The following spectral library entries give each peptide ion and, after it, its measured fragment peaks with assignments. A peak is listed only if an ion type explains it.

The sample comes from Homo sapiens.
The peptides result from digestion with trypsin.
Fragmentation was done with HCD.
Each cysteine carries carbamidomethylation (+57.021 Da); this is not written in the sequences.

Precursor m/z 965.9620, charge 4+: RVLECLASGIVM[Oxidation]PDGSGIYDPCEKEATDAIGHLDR
x=120.081 y=10 = b2-17^2
x=136.076 y=15 = imm(Y)
x=175.119 y=35 = y1
x=185.092 y=7 = int PD-28
x=213.087 y=14 = int PD
x=247.112 y=11 = int VM[Oxidation]
x=258.089 y=8 = int PC
x=258.144 y=8 = int EK
x=270.109 y=11 = int PDG
x=387.133 y=10 = int PCE
x=403.231 y=8 = y3
x=421.730 y=15 = b7^2
x=456.242 y=9 = b8-18^2
x=484.752 y=27 = b9-18^2
x=498.305 y=12 = b4
x=499.250 y=18 = y9^2
x=515.228 y=7 = int PCEK
x=540.288 y=9 = y4
x=550.297 y=9 = b10^2
x=597.310 y=31 = y5
x=658.334 y=15 = b5
x=710.398 y=10 = y6
x=743.419 y=7 = a6
x=771.418 y=21 = b6
x=781.431 y=42 = y7
x=842.456 y=24 = b7
x=856.406 y=59 = y15^2
x=896.456 y=12 = y8
x=929.485 y=13 = b8
x=958.513 y=9 = a9
x=986.508 y=100 = b9
x=995.455 y=12 = y17^2
x=997.506 y=20 = y9
x=1068.545 y=27 = y10
x=1071.602 y=33 = a10
x=1080.499 y=10 = y19^2
x=1099.594 y=58 = b10
x=1152.529 y=13 = y21^2
x=1170.670 y=15 = a11
x=1197.589 y=22 = y11
x=1198.655 y=30 = b11
x=1258.575 y=33 = y23^2
x=1281.696 y=10 = b12-64
x=1325.685 y=10 = y12
x=1345.702 y=17 = b12
x=1711.810 y=35 = y15
Posterior probability: 0.99

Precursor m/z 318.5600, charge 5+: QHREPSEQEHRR
x=101.072 y=10 = a1
x=102.056 y=48 = imm(E)
x=110.072 y=22 = imm(H)
x=112.087 y=17 = imm(R-17)
x=156.765 y=10 = y3^3
x=175.119 y=41 = y1
x=202.612 y=10 = b3-18^2
x=226.130 y=11 = y3-17^2
x=234.643 y=63 = y3^2
x=249.099 y=19 = b2-17
x=267.133 y=49 = b4-18^2
x=267.625 y=39 = b4-17^2
x=276.138 y=10 = b4^2
x=290.159 y=19 = y4-18^2
x=299.164 y=53 = y4^2
x=315.659 y=24 = b5-18^2
x=316.151 y=35 = b5-17^2
x=324.664 y=8 = b5^2
x=354.189 y=9 = y5-18^2
x=354.681 y=100 = y5-17^2
x=359.175 y=34 = b6-18^2
x=359.666 y=16 = b6-17^2
x=363.194 y=51 = y5^2
x=368.181 y=10 = b6^2
x=405.200 y=21 = b3-17
x=418.710 y=35 = y6-18^2
x=423.696 y=16 = b7-18^2
x=427.715 y=18 = y6^2
x=471.231 y=14 = y7^2
x=534.243 y=37 = b4-17
x=551.269 y=9 = b4
Posterior probability: 0.99

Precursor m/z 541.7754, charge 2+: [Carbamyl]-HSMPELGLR
x=84.045 y=1 = imm(E-18)
x=86.097 y=14 = imm(L/I)
x=104.053 y=3 = imm(M)
x=110.072 y=75 = imm(H)
x=153.077 y=35 = a1
x=175.119 y=10 = y1
x=181.072 y=29 = b1
x=227.102 y=1 = int PE
x=250.093 y=15 = b2-18
x=268.104 y=18 = b2
x=342.705 y=6 = y6^2
x=345.224 y=5 = y3
x=371.150 y=2 = a3
x=381.134 y=6 = b3-18
x=399.143 y=3 = b3
x=458.308 y=16 = y4
x=532.768 y=3 = precursor-18^2
x=533.262 y=9 = precursor-17^2
x=587.349 y=3 = y5
x=667.381 y=2 = y6-17
x=684.404 y=100 = y6
x=815.444 y=17 = y7
x=902.476 y=34 = y8
Posterior probability: 0.99

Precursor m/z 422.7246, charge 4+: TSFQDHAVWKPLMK
x=110.073 y=22 = imm(H)
x=120.082 y=89 = imm(F)
x=129.103 y=100 = y1-18
x=130.087 y=24 = y1-17
x=147.114 y=32 = y1
x=159.093 y=23 = imm(W)
x=161.093 y=47 = a2
x=183.151 y=13 = int PL-28
x=189.089 y=20 = b2
x=211.146 y=21 = int PL
x=225.100 y=7 = int DH-28
x=244.651 y=22 = y4^2
x=253.096 y=13 = int DH
x=276.137 y=7 = int FQ
x=278.155 y=30 = y2
x=324.133 y=12 = int DHA
x=342.188 y=10 = int PLM
x=391.240 y=10 = y3
x=470.284 y=12 = y4-18
x=488.295 y=74 = y4
x=500.602 y=17 = y12^3
x=529.614 y=8 = y13^3
x=555.321 y=18 = y9^2
x=612.837 y=24 = y10^2
x=616.394 y=15 = y5
x=667.861 y=18 = y11-18^2
x=668.357 y=39 = y11-17^2
x=676.865 y=24 = y11^2
x=802.474 y=28 = y6
x=901.543 y=12 = y7
Posterior probability: 0.99